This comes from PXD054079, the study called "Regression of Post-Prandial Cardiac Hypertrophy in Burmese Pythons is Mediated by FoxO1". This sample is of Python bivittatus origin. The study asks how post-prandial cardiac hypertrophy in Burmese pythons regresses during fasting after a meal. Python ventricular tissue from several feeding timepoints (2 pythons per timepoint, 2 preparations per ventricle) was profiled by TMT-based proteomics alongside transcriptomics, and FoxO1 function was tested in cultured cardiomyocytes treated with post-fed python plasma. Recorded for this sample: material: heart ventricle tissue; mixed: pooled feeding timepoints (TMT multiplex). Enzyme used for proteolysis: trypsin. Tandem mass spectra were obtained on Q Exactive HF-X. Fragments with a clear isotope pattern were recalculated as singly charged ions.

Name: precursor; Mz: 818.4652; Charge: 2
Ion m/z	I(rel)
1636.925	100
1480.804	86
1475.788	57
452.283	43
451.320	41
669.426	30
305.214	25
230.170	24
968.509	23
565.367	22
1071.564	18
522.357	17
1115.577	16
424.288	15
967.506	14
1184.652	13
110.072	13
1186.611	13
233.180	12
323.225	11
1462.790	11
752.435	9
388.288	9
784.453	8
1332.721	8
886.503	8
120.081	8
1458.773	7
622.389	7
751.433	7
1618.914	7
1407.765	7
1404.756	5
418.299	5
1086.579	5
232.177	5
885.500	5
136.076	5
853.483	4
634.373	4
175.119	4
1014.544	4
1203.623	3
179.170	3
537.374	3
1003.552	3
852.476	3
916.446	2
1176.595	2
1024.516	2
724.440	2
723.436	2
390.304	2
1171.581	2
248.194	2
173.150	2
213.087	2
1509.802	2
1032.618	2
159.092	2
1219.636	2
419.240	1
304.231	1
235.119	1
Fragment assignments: b(1) (452.28), y(1) (451.32), y(3) (669.43), whole tag (305.21), b(2) (565.37), y(7) (1071.56), y(2) (522.36), a(1) (424.29), b(6) (967.51), y(8) (1184.65), y(4) (784.45), immonium F (120.08), b(3) (622.39), b(4) (751.43), y(5) (885.50), y(6) (1014.54), a(2) (537.37), b(5) (852.48), a(4) (723.44)
Ranking:
- (tmtpro)-FLGETDFAK(tmtpro) [very high]
Modifications: a TMTpro tag on the N-terminus and a TMTpro tag on K9; Calculated mass: 1634.9165 Da; Mass error: -0.4 ppm; Backbone bonds with an ion: 8 of 8; Protein match: CAP-Gly domain-containing linker protein 1 isoform X1 (CLIP1, A0A9F5INY3); Position in protein: 237-245; Residues the ladder does not order: none